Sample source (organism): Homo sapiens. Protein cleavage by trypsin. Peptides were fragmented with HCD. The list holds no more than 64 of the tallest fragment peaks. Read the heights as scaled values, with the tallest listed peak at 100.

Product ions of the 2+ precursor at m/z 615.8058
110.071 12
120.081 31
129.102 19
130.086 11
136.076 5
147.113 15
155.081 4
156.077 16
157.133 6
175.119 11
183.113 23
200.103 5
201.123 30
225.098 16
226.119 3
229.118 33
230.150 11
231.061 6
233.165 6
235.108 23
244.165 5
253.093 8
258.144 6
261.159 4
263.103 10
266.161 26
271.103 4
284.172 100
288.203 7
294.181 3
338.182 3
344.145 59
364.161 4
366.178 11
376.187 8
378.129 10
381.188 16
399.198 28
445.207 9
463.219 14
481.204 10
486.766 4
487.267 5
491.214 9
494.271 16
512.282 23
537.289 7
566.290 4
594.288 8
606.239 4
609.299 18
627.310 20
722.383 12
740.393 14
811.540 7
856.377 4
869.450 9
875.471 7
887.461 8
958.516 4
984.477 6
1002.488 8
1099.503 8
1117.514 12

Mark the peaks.
y2 (284.172), b3 (344.145), b2 (229.118), imm F (120.081), a2 (201.123), y3 (399.198), y2-H2O (266.161), y4 (512.282), DF-CO internal (235.108), y5 (627.310), y1-H2O (129.102), y5-H2O (609.299), y3-H2O (381.188), y4-H2O (494.271), N(+0.98)H-CO internal (225.098), y1 (147.113), y6 (740.393), a4 (463.219), imm H (110.071), y6-H2O (722.383), y9 (1117.514), LN(+0.98)H internal (366.178), y1-NH3 (130.086), DLN(+0.98)H internal (481.204), DDF internal (378.129), DF internal (263.103), y7-H2O (869.450), b4 (491.214), y9-H2O (1099.503), y8 (1002.488), DFL internal (376.187), y7 (887.461), N(+0.98)H internal (253.093), y8-H2O (984.477), DD internal (231.061), FL-CO internal (233.165), FL internal (261.159)

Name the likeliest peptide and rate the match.
LDDFLDLN(+0.98)HK [0.99]

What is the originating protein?
Ubiquitin-like domain-containing CTD phosphatase 1 (UBLCP1, Q8WVY7), residues 297 to 306.